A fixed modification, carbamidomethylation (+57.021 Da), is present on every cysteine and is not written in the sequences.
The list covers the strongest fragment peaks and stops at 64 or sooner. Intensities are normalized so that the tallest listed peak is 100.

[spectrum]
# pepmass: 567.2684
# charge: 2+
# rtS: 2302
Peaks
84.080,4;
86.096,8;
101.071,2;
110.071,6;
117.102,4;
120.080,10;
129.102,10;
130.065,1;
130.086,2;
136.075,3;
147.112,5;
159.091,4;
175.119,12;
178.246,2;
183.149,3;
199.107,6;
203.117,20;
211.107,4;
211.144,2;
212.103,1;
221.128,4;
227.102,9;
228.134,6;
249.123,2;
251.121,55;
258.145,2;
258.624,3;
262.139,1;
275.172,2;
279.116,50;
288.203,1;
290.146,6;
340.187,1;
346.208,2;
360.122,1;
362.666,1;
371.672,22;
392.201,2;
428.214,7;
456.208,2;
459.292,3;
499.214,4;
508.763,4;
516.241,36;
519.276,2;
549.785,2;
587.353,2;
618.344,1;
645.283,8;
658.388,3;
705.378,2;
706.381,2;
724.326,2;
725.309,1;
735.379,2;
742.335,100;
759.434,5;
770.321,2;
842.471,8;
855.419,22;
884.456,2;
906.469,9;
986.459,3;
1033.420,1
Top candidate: FMLPEPEDR
Match confidence: 99%
Chemical formula: C50H76N12O16S; Bonds covered: 7 of 8; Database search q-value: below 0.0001; Protein match: Phosphoribosylformylglycinamidine synthase (purL, A0A2G8IAN7); Protein positions: 1162-1170; Observed mass: 1132.522 Da; Order not shown by the fragments: P6-E7
Fragment ions: imm. L/I = 86.096, imm. F = 120.080, y1 = 175.119, LP-28 internal = 183.149, PE-28 internal = 199.107, LP internal = 211.144, PE internal = 227.102, a2 = 251.121, y4^2 = 258.624, b2 = 279.116, y2 = 290.146, LPE internal = 340.187, y6-18^2 = 362.666, y6^2 = 371.672, b3 = 392.201, y7^2 = 428.214, y4-17 = 499.214, y4 = 516.241, y5 = 645.283, y6-18 = 724.326, y6-17 = 725.309, y6 = 742.335, y7 = 855.419, y8 = 986.459

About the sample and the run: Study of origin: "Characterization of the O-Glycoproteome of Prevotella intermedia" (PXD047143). Sample origin: Prevotella intermedia ATCC 25611 = DSM 20706. Conditions of this sample: strain: ATCC 25611. Digestion: trypsin. The spectra were recorded on Orbitrap Fusion Lumos.